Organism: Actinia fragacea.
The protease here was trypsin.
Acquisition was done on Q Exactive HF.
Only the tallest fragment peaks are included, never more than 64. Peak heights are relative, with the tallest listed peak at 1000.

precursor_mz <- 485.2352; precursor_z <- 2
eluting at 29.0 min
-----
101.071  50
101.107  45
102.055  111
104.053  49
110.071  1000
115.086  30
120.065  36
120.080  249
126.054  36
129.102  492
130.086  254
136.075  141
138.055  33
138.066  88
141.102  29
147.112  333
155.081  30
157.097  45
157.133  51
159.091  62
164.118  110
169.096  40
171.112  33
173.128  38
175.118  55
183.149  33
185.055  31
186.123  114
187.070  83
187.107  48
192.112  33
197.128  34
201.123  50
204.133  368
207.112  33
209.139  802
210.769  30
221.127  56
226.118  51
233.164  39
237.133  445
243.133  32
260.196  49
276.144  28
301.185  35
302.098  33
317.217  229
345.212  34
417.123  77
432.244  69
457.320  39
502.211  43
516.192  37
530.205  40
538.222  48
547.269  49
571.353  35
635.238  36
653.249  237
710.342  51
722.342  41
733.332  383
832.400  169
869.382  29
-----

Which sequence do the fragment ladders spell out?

Neutral precursor mass: 968.456 Da, from m/z 485.2352 at charge 2+.

From the C-terminus, the y series, with water plus one proton (19.018) as its origin:
y1 147.112: +128.094 = K
y2 204.133: +57.021 = G
y3 317.217: +113.084 = L/I
y4 432.244: +115.027 = D
y5 547.269: +115.025 = D
y(n) 733.332: +186.063 = perhaps W, or A + D, or E + G (order unknown)
y(n) 832.400: +99.068 = V
Going from the last y ion to the whole peptide (MH+): 137.06 = H

b series, read from the N-terminus, starting from a proton (1.007):
b2 237.133: +236.126 = perhaps H + V (order unknown)
b(n) 538.222: +301.089 = perhaps D + W (order unknown)
b(n) 653.249: +115.027 = D
Remaining mass between the last b ion and MH+ - H2O: 298.20 = residues left unassigned

Reading, N- to C-terminus: HV{186.063}DDLGK (unresolved stretches are given as masses). Read L as L or I.

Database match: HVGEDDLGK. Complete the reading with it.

186.063 Da is GE, whose residues add up to 186.064.
Peptide mass: 968.456 Da (calculated).

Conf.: 99%
Annotated peaks:
101.107,imm K
102.055,imm E
110.071,imm H
129.102,y1-H2O
130.086,y1-NH3
147.112,y1
157.097,internal VG
171.112,internal LG
186.123,y2-H2O
187.070,internal GE
187.107,y2-NH3
204.133,y2
209.139,a2
237.133,b2
276.144,b3-H2O
302.098,internal GED
317.217,y3
417.123,internal GEDD
432.244,y4
538.222,b5
547.269,y5
635.238,b6-H2O
653.249,b6
733.332,y7
832.400,y8